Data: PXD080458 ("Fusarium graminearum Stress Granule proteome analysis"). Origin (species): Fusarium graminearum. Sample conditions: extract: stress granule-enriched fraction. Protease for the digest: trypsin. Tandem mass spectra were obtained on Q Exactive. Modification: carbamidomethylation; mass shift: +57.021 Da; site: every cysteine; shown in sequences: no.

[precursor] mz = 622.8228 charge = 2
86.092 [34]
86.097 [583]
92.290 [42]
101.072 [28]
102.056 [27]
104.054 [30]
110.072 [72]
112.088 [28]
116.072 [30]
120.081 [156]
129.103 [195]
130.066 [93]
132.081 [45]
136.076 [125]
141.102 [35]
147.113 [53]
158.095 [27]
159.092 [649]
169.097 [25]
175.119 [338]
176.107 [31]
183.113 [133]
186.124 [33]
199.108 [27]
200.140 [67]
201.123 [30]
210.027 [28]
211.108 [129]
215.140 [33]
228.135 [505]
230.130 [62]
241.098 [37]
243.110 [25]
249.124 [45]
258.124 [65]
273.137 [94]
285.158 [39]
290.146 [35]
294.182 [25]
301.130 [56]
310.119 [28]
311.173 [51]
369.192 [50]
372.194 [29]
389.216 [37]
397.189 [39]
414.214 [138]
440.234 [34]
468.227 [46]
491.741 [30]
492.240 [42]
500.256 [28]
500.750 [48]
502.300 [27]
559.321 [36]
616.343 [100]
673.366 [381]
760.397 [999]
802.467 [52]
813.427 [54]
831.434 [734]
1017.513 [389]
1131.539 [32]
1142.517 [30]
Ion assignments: 175.119 [y1], 290.146 [y2], 389.216 [y3], 502.300 [y4], 559.321 [y5], 616.343 [y6], 673.366 [y7], 760.397 [y8], 831.434 [y9], 1017.513 [y10], 228.135 [b2], 414.214 [b3], 158.095 [y1-NH3], 813.427 [y9-H2O], 500.256 [y10-H2O^2+], 500.750 [y10-NH3^2+], 211.108 [b2-NH3], 397.189 [b3-NH3], 468.227 [b4-NH3], 200.140 [a2], 230.130 [int. WA-CO], 258.124 [int. WA], 273.137 [int. NW-CO], 285.158 [int. GGGL], 301.130 [int. NW], 86.097 [imm(L/I)], 112.088 [imm(R-NH3)], 159.092 [imm(W)]
Best candidate: LNWASGGGLVDR
Posterior probability: 99%
Molecular formula: C54H85N17O17
Matched intensity: 76%
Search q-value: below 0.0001
Protein match: RRM domain-containing protein (FUG_LOCUS18696, A0A4U9FDU9)
Protein positions: 123-134
Protein's organism: Gibberella zeae
Order not shown by the fragments: L1-N2